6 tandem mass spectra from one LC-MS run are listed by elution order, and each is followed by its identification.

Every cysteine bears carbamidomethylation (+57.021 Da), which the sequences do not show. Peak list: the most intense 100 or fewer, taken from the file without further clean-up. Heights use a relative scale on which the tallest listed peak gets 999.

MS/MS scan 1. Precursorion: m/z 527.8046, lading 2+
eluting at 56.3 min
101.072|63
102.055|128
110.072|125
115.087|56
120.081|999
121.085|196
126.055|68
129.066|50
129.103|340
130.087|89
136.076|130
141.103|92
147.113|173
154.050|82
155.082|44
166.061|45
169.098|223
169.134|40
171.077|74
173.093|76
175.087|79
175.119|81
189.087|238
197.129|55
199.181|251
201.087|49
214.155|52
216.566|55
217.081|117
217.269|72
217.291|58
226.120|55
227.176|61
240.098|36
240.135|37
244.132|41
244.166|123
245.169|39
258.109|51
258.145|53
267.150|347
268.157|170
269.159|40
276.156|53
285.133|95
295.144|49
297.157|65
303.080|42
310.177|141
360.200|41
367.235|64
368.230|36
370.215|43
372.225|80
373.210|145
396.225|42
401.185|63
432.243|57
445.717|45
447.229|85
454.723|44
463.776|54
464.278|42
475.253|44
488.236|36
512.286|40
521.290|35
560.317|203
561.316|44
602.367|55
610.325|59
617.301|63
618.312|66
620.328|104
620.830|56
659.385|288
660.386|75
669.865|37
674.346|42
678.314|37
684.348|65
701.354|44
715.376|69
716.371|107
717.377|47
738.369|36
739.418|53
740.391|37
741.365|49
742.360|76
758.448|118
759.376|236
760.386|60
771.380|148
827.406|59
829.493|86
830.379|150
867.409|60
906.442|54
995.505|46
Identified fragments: y1 = 175.12; y3 = 360.20; y4 = 447.23; y5 = 560.32; y6 = 659.39; y7 = 758.45; y8 = 829.49; y9²⁺ = 463.78; b2 = 129.07; b3 = 226.12; b4 = 297.16; b5 = 396.23; a2 = 101.07; a4 = 269.16; a5 = 368.23; y9²⁺ 13C = 464.28; y5 13C = 561.32; y6 13C = 660.39
Match: GAPAVVISQGR
Est. probability: 90%
Error: +1.5 ppm
Order not fixed by the main ion series: G1-A2, Q9-G10

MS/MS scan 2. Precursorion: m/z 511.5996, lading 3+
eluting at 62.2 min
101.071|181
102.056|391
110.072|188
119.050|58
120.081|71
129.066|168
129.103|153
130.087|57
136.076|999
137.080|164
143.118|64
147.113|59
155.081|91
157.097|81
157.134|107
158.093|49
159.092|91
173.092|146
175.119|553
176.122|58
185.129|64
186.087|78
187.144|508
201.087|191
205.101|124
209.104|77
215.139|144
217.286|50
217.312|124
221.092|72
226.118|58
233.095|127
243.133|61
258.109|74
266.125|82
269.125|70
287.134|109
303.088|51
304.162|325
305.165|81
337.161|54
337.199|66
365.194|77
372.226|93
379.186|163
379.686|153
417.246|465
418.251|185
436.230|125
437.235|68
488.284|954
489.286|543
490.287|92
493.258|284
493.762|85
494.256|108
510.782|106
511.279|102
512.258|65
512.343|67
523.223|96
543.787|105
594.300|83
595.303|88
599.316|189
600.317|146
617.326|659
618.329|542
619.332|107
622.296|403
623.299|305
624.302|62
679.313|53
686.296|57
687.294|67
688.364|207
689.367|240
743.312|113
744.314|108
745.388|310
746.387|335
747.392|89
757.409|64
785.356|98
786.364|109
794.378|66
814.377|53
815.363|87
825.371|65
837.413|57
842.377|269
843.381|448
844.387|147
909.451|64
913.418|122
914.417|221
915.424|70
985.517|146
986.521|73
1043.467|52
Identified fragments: y1 = 147.11; y4 = 372.23; y7 = 757.41; y9 = 985.52; y9²⁺ = 493.26; y10²⁺ = 543.79; b2 = 215.14; y1-H2O = 129.10; y1-NH3 = 130.09; y8-NH3²⁺ = 436.23; a2 = 187.14; immonium Q = 101.07; immonium E = 102.06; y9²⁺ 13C = 493.76; y9 13C = 986.52
Match: TLTMTPMEQKPGAK
Est. probability: 90%
Error: +2.0 ppm
Order not fixed by the main ion series: T1-L2, T3-M4, P6-M7, E8-K10, P11-A13

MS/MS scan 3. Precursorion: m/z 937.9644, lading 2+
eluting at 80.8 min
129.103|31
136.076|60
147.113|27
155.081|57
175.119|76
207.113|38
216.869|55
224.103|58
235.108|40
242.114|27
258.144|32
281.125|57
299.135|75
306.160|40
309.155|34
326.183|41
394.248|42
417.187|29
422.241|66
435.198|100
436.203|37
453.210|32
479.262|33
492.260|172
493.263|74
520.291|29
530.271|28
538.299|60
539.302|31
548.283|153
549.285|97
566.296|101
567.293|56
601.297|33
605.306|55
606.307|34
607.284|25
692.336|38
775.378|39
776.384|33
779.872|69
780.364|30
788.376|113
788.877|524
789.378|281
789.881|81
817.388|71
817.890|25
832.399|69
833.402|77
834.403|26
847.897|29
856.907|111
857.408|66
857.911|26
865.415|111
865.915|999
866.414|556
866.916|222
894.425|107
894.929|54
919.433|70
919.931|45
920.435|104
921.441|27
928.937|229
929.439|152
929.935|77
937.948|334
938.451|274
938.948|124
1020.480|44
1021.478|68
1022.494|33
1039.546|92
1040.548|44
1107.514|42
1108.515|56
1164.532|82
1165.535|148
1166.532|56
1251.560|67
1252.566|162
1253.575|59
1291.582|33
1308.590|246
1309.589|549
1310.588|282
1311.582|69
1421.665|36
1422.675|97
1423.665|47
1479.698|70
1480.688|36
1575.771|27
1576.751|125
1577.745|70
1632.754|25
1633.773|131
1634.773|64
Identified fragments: y1 = 147.11; y4 = 601.30; y8 = 1039.55; b2 = 235.11; y1-H2O = 129.10; y2-NH3 = 258.14; a2 = 207.11; immonium Y = 136.08; y8 13C = 1040.55
Match: AYEDQTKPVLEYYQK
Est. probability: 90%
Error: +2.4 ppm
Order not fixed by the main ion series: A1-Y2, E3-K7, P8-E11, Y12-Q14
Another precursor seems to contribute: SGPGPGLGSGSTSGPADSVMR (2+, m/z 937.44): y1 = 175.12; b3 = 242.11; b4 = 299.14; y2 = 306.16; b6 = 453.21; y4 = 492.26; b7 = 566.30; y5 = 607.28; y7 = 775.38; y8 = 832.40; y9 = 919.43; y10 = 1020.48; y11 = 1107.51; y12 = 1164.53; y13 = 1251.56; y14 = 1308.59; y15 = 1421.67; y18 = 1632.75

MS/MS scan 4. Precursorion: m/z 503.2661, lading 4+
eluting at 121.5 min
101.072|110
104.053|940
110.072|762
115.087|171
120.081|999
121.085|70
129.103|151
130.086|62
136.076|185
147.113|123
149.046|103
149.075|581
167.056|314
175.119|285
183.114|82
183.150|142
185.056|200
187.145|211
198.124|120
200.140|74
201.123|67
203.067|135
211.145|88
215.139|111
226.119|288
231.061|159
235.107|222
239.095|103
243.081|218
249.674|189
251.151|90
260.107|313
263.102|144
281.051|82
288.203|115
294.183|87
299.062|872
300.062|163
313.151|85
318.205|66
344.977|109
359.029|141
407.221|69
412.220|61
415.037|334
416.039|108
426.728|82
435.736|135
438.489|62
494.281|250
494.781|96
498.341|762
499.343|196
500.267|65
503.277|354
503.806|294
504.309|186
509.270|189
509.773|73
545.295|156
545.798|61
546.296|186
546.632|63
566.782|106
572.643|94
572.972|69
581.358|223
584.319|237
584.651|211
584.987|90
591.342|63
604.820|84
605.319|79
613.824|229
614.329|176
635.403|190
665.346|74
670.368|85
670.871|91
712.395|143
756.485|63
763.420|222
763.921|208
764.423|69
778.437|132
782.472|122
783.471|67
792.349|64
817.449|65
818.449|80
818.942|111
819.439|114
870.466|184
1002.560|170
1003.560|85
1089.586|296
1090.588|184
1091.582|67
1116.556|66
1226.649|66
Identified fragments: y1 = 175.12; y2 = 288.20; y4 = 498.34; y4²⁺ = 249.67; y5 = 635.40; y5²⁺ = 318.21; y6 = 782.47; y8 = 1002.56; y9 = 1089.59; y9²⁺ = 545.30; y10 = 1226.65; y10²⁺ = 613.82; y11²⁺ = 670.37; y13²⁺ = 763.42; y15³⁺ = 584.32; y15⁴⁺ = 438.49; b2 = 260.11; y10-H2O²⁺ = 604.82; y14-H2O²⁺ = 818.45; y14-NH3²⁺ = 818.94; b2-NH3 = 243.08; internal PL-CO = 183.15; internal QP-CO = 198.12; internal PL = 211.15; internal QP = 226.12; internal LH = 251.15; internal PQS = 313.15; internal PQSV = 412.22; immonium Q = 101.07; immonium M = 104.05; immonium H = 110.07; immonium F = 120.08; immonium Y = 136.08; immonium F 13C = 121.09; y4 13C = 499.34; y9²⁺ 13C = 545.80; y15³⁺ 13C = 584.65; y15³⁺ 13C2 = 584.99; y10-H2O²⁺ 13C = 605.32; y10²⁺ 13C = 614.33; y11²⁺ 13C = 670.87; y13²⁺ 13C = 763.92; y13²⁺ 13C2 = 764.42; y6 13C = 783.47; y14-NH3²⁺ 13C = 819.44; y8 13C = 1003.56; y9 13C = 1090.59; y9 13C2 = 1091.58
Match: MQPQSVLHSGYFHPLLR
Est. probability: 99%
Error: +2.4 ppm
Order not fixed by the main ion series: M1-Q2, P3-Q4, S5-V6, G10-Y11, P14-L15

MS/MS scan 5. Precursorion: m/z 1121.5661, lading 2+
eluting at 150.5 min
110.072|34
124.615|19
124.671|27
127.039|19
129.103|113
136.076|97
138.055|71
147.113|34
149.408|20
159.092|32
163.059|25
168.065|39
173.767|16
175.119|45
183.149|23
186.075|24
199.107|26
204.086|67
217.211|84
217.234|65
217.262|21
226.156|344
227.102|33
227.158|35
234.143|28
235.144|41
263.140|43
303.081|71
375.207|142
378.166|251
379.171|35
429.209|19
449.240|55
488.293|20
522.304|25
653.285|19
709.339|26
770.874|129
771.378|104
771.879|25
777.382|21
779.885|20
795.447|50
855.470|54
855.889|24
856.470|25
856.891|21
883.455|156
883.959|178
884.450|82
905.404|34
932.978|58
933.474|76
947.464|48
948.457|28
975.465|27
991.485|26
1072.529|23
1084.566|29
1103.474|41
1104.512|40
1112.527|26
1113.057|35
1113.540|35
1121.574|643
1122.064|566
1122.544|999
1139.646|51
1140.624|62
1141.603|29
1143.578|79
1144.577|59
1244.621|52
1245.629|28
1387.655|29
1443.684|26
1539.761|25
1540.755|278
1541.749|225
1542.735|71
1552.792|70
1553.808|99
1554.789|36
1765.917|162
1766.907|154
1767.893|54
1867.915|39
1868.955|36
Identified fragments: y1 = 175.12; y4 = 522.30; y7 = 855.47; y10 = 1140.62; y13 = 1443.68; y14 = 1540.76; y14²⁺ = 770.87; y16 = 1765.92; y16²⁺ = 883.46; y17²⁺ = 932.98; b2 = 263.14; b3 = 378.17; b13 = 1387.66; a2 = 235.14; precursor-NH3²⁺ = 1113.06; immonium Y = 136.08; b3 13C = 379.17; y14²⁺ 13C = 771.38; y14²⁺ 13C2 = 771.88; y7 13C = 856.47; y16²⁺ 13C = 883.96; y17²⁺ 13C = 933.47; y14 13C = 1541.75; y16 13C = 1766.91
Match: YVDVPKPGMDVADAYVTFVR
Est. probability: 90%
Error: +1.6 ppm
Order not fixed by the main ion series: Y1-V2, P5-K6, G8-D10, V11-D13, A14-V16, T17-V19

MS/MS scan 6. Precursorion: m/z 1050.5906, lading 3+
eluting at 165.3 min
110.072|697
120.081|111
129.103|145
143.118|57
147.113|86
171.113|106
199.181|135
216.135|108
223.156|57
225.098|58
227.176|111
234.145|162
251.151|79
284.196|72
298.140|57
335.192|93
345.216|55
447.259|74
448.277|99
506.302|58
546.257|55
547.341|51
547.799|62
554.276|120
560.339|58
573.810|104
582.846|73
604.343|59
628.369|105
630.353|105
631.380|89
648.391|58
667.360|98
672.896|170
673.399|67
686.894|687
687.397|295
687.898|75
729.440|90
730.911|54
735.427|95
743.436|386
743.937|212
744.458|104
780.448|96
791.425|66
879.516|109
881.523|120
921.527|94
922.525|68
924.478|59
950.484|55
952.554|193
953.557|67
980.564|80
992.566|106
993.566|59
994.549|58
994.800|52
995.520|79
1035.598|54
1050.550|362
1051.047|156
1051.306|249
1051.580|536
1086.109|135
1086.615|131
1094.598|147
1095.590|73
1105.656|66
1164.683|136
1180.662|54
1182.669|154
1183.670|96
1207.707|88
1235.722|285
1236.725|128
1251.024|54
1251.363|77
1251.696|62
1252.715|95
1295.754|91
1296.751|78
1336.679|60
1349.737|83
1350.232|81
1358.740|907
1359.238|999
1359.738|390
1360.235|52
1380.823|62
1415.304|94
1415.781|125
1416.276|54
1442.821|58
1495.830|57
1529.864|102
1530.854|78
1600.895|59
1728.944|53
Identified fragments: y1 = 147.11; y2 = 234.15; y4 = 447.26; y5 = 560.34; y6 = 631.38; y7 = 744.46; y8 = 881.52; y9 = 952.55; y11 = 1182.67; y12 = 1295.75; y12²⁺ = 648.39; y13 = 1442.82; y14 = 1529.86; y15 = 1600.90; y17 = 1728.94; b2 = 171.11; b3 = 284.20; b6 = 628.37; b7 = 791.43; b9 = 995.52; b10 = 1094.60; b10²⁺ = 547.80; b11²⁺ = 604.34; y1-H2O = 129.10; y2-H2O = 216.14; y24-H2O²⁺ = 1252.72; b14-H2O²⁺ = 730.91; a2 = 143.12; immonium H = 110.07; immonium F = 120.08; y9 13C = 953.56; y11 13C = 1183.67; y12 13C = 1296.75; y14 13C = 1530.85
Match: AVLSKEYGFVLLTGAASFIMVAHLAINVSK
Est. probability: 99%
Error: +4.5 ppm
Order not fixed by the main ion series: A1-V2, S4-E6, G8-F9, L12-T13, G14-A15, M20-V21, N27-V28

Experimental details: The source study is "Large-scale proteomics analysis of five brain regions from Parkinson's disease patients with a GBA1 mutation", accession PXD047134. This one is from Homo sapiens. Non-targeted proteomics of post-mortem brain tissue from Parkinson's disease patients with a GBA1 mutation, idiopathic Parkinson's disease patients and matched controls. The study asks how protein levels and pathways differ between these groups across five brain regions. Recorded for this sample: material: brain tissue; clinical group: idiopathic Parkinson's disease. Enzymatic digestion was performed using trypsin. Instrument and fragmentation method: Q Exactive HF, HCD.